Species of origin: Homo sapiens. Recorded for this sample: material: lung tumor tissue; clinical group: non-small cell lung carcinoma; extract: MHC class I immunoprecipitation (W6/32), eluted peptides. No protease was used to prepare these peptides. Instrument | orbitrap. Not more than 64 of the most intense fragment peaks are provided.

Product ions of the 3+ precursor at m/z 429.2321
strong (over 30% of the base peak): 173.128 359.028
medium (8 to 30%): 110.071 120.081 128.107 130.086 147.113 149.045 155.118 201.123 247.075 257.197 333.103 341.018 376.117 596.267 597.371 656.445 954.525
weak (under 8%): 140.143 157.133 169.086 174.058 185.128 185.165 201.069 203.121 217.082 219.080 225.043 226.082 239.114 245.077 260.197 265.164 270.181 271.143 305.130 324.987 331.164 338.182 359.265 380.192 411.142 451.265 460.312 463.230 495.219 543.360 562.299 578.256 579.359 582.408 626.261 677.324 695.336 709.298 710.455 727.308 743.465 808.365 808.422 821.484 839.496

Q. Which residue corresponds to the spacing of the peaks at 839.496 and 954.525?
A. The peaks are 115.029 apart, matching aspartate (D) with residue mass 115.027.

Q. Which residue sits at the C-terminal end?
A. It is lysine (K).

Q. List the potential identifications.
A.
- TVMDEIHTVLK (0.99)

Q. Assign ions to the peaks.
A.
173.128 a2
110.071 imm H
201.123 b2
147.113 y1
597.371 y5
954.525 y8
130.086 y1-NH3
376.117 internal-MDE
260.197 y2
460.312 y4
710.455 y6
451.265 internal-IHTV
579.359 y5-H2O
821.484 y7-H2O
839.496 y7
495.219 internal-DEIH
338.182 internal-HTV
380.192 internal-EIH
808.365 b7-H2O
359.265 y3

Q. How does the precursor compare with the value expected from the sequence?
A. By calculation the m/z is 429.2322, which means an error of -0.2 ppm.

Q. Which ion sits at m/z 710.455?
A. That's y6 at m/z 710.455, in other words the last 6 residues (IHTVLK), charge 1+.